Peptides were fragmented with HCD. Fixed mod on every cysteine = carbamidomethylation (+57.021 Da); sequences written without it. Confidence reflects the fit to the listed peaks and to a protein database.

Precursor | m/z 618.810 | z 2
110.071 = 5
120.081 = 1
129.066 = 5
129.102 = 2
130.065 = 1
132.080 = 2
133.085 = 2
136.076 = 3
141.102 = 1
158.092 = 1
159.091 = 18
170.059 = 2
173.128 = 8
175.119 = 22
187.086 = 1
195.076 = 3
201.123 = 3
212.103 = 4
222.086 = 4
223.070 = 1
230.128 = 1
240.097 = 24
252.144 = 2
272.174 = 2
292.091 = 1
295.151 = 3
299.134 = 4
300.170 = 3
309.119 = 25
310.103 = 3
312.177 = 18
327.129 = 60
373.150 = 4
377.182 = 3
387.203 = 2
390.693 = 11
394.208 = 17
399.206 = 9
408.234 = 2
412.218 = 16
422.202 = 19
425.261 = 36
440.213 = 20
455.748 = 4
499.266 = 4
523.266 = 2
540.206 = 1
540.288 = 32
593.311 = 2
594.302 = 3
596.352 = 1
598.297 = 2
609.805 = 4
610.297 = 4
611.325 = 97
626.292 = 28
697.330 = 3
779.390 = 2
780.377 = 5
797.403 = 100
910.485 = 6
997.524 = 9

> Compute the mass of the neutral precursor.
Subtract 1.00728 from the m/z and multiply the result by 2: 1235.605 Da.

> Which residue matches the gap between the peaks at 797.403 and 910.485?
Observed 113.082, residue mass 113.084, matched to leucine or isoleucine (L/I).

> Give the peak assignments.
175.119	y1+
312.177	y2+
425.261	y3+
540.288	y4+
611.325	y5+
797.403	y6+
399.206	y6++
910.485	y7+
455.748	y7++
997.524	y8+
499.266	y8++
240.097	b2+
327.129	b3+
440.213	b4+
626.292	b5+
697.330	b6+
158.092	y1-NH3+
295.151	y2-NH3+
408.234	y3-NH3+
523.266	y4-NH3+
593.311	y5-H2O+
594.302	y5-NH3+
779.390	y6-H2O+
780.377	y6-NH3+
390.693	y6-NH3++
222.086	b2-H2O+
223.070	b2-NH3+
309.119	b3-H2O+
310.103	b3-NH3+
422.202	b4-H2O+
212.103	a2+
299.134	a3+
412.218	a4+
598.297	a5+
609.805	p-H2O++
610.297	p-NH3++
173.128	SL-CO internal
201.123	SL internal
272.174	LW-CO internal
300.170	LW internal
373.150	WAD internal
387.203	SLW internal
110.071	immonium H
159.091	immonium W

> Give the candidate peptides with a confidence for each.
(-17.03)-QQSLWADIHR (very high, 99%)

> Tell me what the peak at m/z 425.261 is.
Identity of m/z 425.261: y3+ - the last 3 residues (IHR), charge 1+.

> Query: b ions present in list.
b2, b3, b4, b5 and b6.

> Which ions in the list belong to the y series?
y1, y2, y3, y4, y5, y6, y7 and y8.